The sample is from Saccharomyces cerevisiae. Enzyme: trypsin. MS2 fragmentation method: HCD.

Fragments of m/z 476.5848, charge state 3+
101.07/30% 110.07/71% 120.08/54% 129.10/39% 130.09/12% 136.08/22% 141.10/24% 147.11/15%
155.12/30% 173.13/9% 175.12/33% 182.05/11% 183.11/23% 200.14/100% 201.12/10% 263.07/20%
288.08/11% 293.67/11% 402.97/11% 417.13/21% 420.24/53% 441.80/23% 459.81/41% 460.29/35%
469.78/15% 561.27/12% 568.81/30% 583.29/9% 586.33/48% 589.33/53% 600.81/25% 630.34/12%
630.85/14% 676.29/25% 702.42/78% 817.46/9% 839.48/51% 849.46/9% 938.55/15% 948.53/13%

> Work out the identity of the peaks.
y1 +R (175.12), y4 +SVV (460.29), y5 +E (589.33), y6 +L (702.42), y7 +H (839.48), y7++ (420.24), y8 +V (938.55), y8++ (469.78), y10++ +DM(ox) (600.81), y10-CH4SO++ (568.81), a2 (200.14), internal-DM(ox) (263.07), H immonium (110.07)

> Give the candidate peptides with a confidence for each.
NIDM(ox)VHLESVVR
Confidence: high
Alternative assignments: n/a

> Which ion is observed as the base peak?
What appears at m/z 200.14 is a2, namely the first 2 residues (NI), charge 1+, minus CO.

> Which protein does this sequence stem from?
Protein CBP3, mitochondrial (CBP3, P21560), residues 253 to 264.